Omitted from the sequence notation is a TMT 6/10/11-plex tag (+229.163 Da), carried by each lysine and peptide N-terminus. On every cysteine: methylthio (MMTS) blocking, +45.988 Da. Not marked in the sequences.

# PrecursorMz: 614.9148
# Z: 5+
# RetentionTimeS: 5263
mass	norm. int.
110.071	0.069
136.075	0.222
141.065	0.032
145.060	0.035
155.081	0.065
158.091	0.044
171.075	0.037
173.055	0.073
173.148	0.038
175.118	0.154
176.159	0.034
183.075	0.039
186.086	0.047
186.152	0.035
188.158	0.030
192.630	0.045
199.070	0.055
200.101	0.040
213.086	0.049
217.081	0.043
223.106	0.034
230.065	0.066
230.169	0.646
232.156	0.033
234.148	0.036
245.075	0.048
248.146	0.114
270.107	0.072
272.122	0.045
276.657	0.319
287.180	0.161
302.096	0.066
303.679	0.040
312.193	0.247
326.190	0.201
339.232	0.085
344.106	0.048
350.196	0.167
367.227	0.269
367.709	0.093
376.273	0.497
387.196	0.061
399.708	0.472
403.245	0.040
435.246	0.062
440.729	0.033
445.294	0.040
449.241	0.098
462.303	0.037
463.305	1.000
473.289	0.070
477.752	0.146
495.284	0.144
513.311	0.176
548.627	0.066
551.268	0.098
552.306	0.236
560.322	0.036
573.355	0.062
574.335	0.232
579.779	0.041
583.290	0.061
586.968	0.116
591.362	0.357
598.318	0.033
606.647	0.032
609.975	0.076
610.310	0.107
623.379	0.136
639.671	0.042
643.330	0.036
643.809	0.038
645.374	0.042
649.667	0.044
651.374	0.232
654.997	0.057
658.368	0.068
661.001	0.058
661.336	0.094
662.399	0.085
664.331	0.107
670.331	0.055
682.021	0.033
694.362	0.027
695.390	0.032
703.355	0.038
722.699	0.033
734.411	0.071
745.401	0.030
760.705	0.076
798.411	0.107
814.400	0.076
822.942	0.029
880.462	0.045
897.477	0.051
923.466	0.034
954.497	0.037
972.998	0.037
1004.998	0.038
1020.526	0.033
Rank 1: HQGVM[+15.9949]VGM[+15.9949]GQKDSYVGDEAQSK (99%)
Precursor error: -3.0 ppm
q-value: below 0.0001
Precursor neutral mass: 3069.538 Da
Peak annotations:
y1	376.27
y2	463.31
y2++	232.16
y3	591.36
y4	662.40
b1	367.23
b2	495.28
b2++	248.15
b3	552.31
b3++	276.66
b4	651.37
b4++	326.19
b5	798.41
b5++	399.71
b6	897.48
b6++	449.24
b7	954.50
b7++	477.75
b8++	551.27
b9++	579.78
b10++	643.81
b11+++	548.63
b12+++	586.97
b13++	923.47
b14++	1005.00
b14+++	670.33
b15+++	703.36
b17+++	760.71
y2-H2O	445.29
y3-H2O	573.36
y3-NH3	574.34
y3-H2O++	287.18
y4-NH3	645.37
b5-CH4SO	734.41
b6-NH3++	440.73
a1	339.23
a4	623.38
int(GD-CO)	145.06
int(QG-CO)	158.09
int(GD)	173.06
int(QG)	186.09
int(AQ)	200.10
int(DE-CO)	217.08
int(DE)	245.08
int(VGD)	272.12
int(GDE)	302.10
int(KD)	473.29
int(KDS)	560.32
int(GQKD)	658.37
imm(H)	110.07
imm(Y)	136.08
intact tag	230.17

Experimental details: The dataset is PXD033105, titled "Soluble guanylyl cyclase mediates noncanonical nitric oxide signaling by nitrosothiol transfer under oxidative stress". Organisms in this study: Mus musculus and Rattus norvegicus. Protein cleavage by trypsin. The instrument in this experiment was Q Exactive HF.